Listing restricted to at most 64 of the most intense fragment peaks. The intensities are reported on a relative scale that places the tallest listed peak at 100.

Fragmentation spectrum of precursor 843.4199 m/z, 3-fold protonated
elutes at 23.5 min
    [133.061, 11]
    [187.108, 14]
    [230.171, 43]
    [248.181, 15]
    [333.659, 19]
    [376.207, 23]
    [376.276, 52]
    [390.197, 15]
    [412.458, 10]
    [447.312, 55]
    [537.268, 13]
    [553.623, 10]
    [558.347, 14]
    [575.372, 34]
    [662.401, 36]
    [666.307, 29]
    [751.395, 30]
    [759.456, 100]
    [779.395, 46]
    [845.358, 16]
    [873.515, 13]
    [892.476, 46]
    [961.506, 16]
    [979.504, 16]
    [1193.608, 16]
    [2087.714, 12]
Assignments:
376.28: y1 +K(+229.16)
447.31: y2 +A
575.37: y3 +Q
662.40: y4 +S
759.46: y5 +P
873.52: y6 +N
537.27: b2 +(+229.16)-C(+47.98)R
666.31: b3 +E
333.66: b3(2+)
779.40: b4 +I
390.20: b4(2+)
892.48: b5 +L
979.50: b6 +S
1193.61: b8 +VD
558.35: y3-NH3
961.51: b6-H2O
751.40: a4
187.11: internal-SV
230.17: tag ion
Peptide matches:
1) (+229.16)-C(+47.98)REILSVDC(+57.02)STNNPSQAK(+229.16): highly likely
Chemical formula: C96[13C]8H176N28[15N]2O38S2
Calculated mass: 2527.2412 Da
Precursor mass error: -1.3 ppm
Share of listed intensity explained: 86%
Bonds covered: 12 of 17
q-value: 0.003
Source protein: Clusterin (CLU, P10909)
Residues: 305-322
Precursor neutral mass: 2527.238 Da
Order taken from the database: C1-R2, V7-D8, C9-N12

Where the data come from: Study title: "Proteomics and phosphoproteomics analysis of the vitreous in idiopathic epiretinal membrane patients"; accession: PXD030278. The sample material stems from Homo sapiens. The sample: material: vitreous humor. The proteins had been digested by trypsin. MS/MS on Orbitrap Exploris 480, fragmentation by HCD.